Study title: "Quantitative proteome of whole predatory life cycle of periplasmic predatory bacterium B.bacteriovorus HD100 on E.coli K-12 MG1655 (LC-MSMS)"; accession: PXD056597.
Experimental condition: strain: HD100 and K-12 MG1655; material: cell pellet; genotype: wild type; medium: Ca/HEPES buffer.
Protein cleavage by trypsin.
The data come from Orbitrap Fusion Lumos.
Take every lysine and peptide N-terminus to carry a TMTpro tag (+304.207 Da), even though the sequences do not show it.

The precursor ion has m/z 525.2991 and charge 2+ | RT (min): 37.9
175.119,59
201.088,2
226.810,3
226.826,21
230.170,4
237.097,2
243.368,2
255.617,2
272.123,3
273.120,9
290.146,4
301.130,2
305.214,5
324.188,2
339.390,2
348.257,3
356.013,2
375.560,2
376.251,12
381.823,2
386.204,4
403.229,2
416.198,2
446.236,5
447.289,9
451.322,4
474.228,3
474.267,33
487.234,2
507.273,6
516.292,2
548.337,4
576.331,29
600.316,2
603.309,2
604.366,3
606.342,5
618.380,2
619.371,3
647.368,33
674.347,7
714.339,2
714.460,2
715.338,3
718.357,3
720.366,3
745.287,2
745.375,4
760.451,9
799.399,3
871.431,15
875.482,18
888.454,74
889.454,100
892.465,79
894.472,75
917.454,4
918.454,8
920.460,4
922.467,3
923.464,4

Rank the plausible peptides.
{"AAEALDR": 0.99}

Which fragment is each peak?
175.119: y1 +R, 290.146: y2 +D, 403.229: y3 +L, 474.267: y4 +A, 603.309: y5 +E, 674.347: y6 +A, 376.251: b1 +A, 447.289: b2 +A, 576.331: b3 +E, 647.368: b4 +A, 760.451: b5 +L, 875.482: b6 +D, 273.120: y2-NH3, 386.204: y3-NH3, 348.257: a1, 548.337: a3, 619.371: a4, 516.292: parent-H2O²⁺, 272.123: int AEA, 305.214: tag ion

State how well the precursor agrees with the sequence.
The m/z should be 525.2992 in theory, so the error is -0.1 ppm.

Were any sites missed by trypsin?
It has none.

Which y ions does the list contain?
y1, y2, y3, y4, y5 and y6.